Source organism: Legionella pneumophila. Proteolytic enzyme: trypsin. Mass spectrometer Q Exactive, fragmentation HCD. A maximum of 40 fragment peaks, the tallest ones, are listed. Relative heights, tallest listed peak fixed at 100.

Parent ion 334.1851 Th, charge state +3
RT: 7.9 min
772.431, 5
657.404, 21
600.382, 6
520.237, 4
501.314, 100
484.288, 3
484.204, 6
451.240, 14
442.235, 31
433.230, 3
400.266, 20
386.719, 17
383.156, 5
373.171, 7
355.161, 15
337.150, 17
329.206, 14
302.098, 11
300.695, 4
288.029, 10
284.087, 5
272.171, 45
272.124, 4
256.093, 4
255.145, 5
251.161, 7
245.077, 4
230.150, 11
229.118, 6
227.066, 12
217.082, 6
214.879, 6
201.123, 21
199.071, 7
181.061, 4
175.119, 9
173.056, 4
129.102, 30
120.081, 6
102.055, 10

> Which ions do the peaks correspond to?
175.119  y1
272.171  y2
400.266  y3
501.314  y4
251.161  y4++
600.382  y5
300.695  y5++
657.404  y6
329.206  y6++
772.431  y7
386.719  y7++
451.240  y8++
229.118  b2
255.145  y2-NH3
484.288  y4-NH3
442.235  y8-H2O++
383.156  b4-H2O
201.123  a2
173.056  DG internal
217.082  ED-CO internal
227.066  ED-H2O internal
230.150  TK internal
245.077  ED internal
272.124  DGV internal
284.087  EDG-H2O internal
302.098  EDG internal
373.171  DGVT internal
102.055  imm E

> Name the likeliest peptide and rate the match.
VEDGVTKPR
Confidence: secure, 99%

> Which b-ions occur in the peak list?
b2.

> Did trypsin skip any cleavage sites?
Zero.

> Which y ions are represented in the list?
y1, y2, y3, y4, y5, y6, y7 and y8.